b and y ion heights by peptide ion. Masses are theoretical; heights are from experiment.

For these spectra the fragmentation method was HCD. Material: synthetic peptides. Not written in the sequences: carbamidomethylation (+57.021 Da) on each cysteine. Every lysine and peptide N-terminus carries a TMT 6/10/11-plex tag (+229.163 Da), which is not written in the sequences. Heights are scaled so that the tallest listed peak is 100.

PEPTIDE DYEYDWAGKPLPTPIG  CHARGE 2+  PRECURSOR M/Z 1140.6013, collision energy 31
189.1234 ... 2 y2
286.1761 ... 48 y3
345.1971 ... 19 b1
387.2238 ... 3 y4
484.2766 ... 24 y5
508.2605 ... 8 b2
597.3607 ... 2 y6
637.3031 ... 20 b3
694.4134 ... 21 y7
793.8982 ... 64 b9++
800.3664 ... 8 b4
842.4246 ... 13 b10++
898.9666 ... 100 b11++
915.3934 ... 55 b5
947.4930 ... 4 b12++
998.0168 ... 73 b13++
1046.5432 ... 2 b14++
1051.6713 ... 4 y8
1101.4727 ... 9 b6
1103.0852 ... 22 b15++
1108.6927 ... 11 y9
1172.5098 ... 14 b7
1179.7299 ... 5 y10
1229.5312 ... 5 b8
1365.8092 ... 12 y11
1480.8362 ... 3 y12
1586.7892 ... 14 b9
1643.8994 ... 2 y13
1683.8419 ... 1 b10
1796.9259 ... 5 b11

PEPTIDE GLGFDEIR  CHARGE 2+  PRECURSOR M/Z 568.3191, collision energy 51
175.1190 ... 100 y1
287.1917 ... 40 b1
288.2030 ... 59 y2
400.2757 ... 22 b2
417.2456 ... 19 y3
457.2972 ... 51 b3
532.2725 ... 3 y4
604.3656 ... 16 b4
719.3926 ... 43 b5
736.3624 ... 2 y6
848.4351 ... 2 b6
849.4465 ... 1 y7

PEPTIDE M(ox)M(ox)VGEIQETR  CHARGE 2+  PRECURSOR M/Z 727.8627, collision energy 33
175.1190 ... 30 y1
276.1666 ... 100 y2
377.2056 ... 14 b1
405.2092 ... 5 y3
524.2410 ... 2 b2
533.2678 ... 2 y4
623.3094 ... 5 b3
646.3519 ... 21 y5
809.3735 ... 7 b5
832.4159 ... 7 y7
931.4843 ... 5 y8
1078.5198 ... 2 y9
1179.5587 ... 5 b8

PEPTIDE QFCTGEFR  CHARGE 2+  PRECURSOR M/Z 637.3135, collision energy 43
175.1190 ... 78 y1
322.1874 ... 100 y2
358.2288 ... 76 b1
451.2299 ... 2 y3
505.2972 ... 26 b2
508.2514 ... 8 y4
609.2991 ... 6 y5
665.3278 ... 14 b3
766.3755 ... 7 b4
769.3298 ... 6 y6
823.3970 ... 14 b5
916.3982 ... 8 y7
952.4396 ... 9 b6

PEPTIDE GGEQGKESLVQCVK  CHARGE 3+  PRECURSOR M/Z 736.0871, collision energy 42
287.1917 ... 16 b1
344.2131 ... 12 b2
376.2757 ... 100 y1
473.2557 ... 37 b3
475.3441 ... 31 y2
508.3005 ... 14 b6++
572.8218 ... 31 b7++
601.3143 ... 22 b4
616.3378 ... 51 b8++
635.3748 ... 37 y3
658.3358 ... 12 b5
672.8798 ... 31 b9++
722.4140 ... 15 b10++
763.4333 ... 26 y4
786.4433 ... 18 b11++
862.5018 ... 13 y5
866.4586 ... 4 b12++
1015.5937 ... 4 b6
1062.6179 ... 6 y7
1231.6683 ... 4 b8
1344.7523 ... 3 b9

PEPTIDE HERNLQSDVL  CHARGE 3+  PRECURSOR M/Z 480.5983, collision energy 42
132.1019 ... 42 y1
184.1182 ... 1 b1++
231.1703 ... 6 y2
326.6901 ... 10 b3++
367.2291 ... 8 b1
383.7115 ... 24 b4++
440.2535 ... 17 b5++
496.2717 ... 7 b2
504.2828 ... 23 b6++
547.7988 ... 10 b7++
605.3123 ... 100 b8++
652.3728 ... 2 b3
879.4998 ... 2 b5

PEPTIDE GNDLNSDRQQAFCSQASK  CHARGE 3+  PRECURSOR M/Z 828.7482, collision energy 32
287.1917 ... 7 b1
376.2757 ... 27 y1
401.2346 ... 7 b2
463.3078 ... 33 y2
516.2615 ... 90 b3
534.3448 ... 30 y3
551.2780 ... 20 b8++
615.3073 ... 3 b9++
629.3456 ... 13 b4
662.4034 ... 13 y4
679.3365 ... 13 b10++
714.8551 ... 13 b11++
743.3885 ... 33 b5
749.4355 ... 30 y5
770.3986 ... 97 y11++
788.3893 ... 13 b12++
830.4205 ... 7 b6
868.4046 ... 13 b13++
871.4281 ... 7 y13++
909.4661 ... 27 y6
911.9207 ... 7 b14++
928.4495 ... 13 y14++
945.4475 ... 57 b7
975.9499 ... 17 b15++
984.9916 ... 100 y15++
1011.4684 ... 17 b16++
1042.5050 ... 10 y16++
1054.9845 ... 13 b17++
1056.5345 ... 27 y7
1099.5265 ... 10 y17++
1101.5486 ... 3 b8
1127.5717 ... 17 y8
1255.6302 ... 7 y9
1383.6888 ... 10 y10

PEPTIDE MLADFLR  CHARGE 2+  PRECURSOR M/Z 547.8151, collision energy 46
175.1190 ... 82 y1
288.2030 ... 7 y2
361.2107 ... 39 b1
435.2714 ... 52 y3
474.2948 ... 27 b2
545.3318 ... 19 b3
550.2984 ... 4 y4
621.3355 ... 4 y5
660.3588 ... 100 b4
734.4196 ... 6 y6
807.4272 ... 6 b5